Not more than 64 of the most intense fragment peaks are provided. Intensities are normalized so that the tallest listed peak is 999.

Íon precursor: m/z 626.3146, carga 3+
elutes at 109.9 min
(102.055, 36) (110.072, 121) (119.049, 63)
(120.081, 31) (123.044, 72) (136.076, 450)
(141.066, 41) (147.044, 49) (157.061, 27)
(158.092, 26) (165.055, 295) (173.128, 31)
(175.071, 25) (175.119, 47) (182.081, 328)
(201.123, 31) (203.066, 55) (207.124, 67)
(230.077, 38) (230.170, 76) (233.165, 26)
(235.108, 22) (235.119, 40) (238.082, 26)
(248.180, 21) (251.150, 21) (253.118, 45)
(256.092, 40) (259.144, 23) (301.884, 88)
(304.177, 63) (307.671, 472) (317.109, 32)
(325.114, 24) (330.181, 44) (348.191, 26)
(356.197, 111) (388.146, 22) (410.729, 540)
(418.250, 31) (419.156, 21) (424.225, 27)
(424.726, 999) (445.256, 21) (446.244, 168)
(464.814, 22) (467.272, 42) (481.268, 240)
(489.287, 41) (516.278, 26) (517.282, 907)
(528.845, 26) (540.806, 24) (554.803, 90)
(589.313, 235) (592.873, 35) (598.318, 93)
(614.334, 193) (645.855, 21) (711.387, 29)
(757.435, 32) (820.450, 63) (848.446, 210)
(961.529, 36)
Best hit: (+229.16)-SEAPPHIFSISDNAY
Match confidence: 0.99
Mods: a TMT 6/10/11-plex tag on the N-terminus; Elemental formula: C82[13C]4H126N19[15N]O27; Calculated monoisotopic mass: 1875.9206 Da; Intensity explained: 68%; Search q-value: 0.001; Precursor neutral mass: 1875.922 Da; Residues the ladder does not order: S1-E2, I10-N13
What each peak is: 102.055 (immonium E) | 110.072 (immonium H) | 120.081 (immonium F) | 136.076 (immonium Y) | 173.128 (int(SI-28)) | 175.071 (int(SD-28)) | 182.081 (y1) | 201.123 (int(SI)) | 203.066 (int(SD)) | 207.124 (int(PH-28)) | 230.077 (int(DN)) | 230.170 (tag ion) | 235.108 (y2-18) | 235.119 (int(PH)) | 251.150 (int(HI)) | 253.118 (y2) | 317.109 (int(SDN)) | 330.181 (int(IFS-18)) | 348.191 (int(IFS)) | 388.146 (int(SDNA)) | 418.250 (a2) | 424.726 (b6^2+) | 445.256 (int(PPHI)) | 446.244 (b2) | 481.268 (b7^2+) | 489.287 (a3) | 517.282 (b3) | 554.803 (b8^2+) | 589.313 (b9-18^2+) | 598.318 (b9^2+) | 614.334 (b4) | 645.855 (b10-18^2+) | 711.387 (b5) | 820.450 (a6) | 848.446 (b6) | 961.529 (b7)

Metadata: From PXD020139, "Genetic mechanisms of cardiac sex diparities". Derived from Mus musculus. The sample: material: heart; mixed conditions: sexes and strains or genotypes in one TMT set; fraction: 3. Peptides were generated by digestion with trypsin. How were the spectra acquired? On Q Exactive HF, using HCD.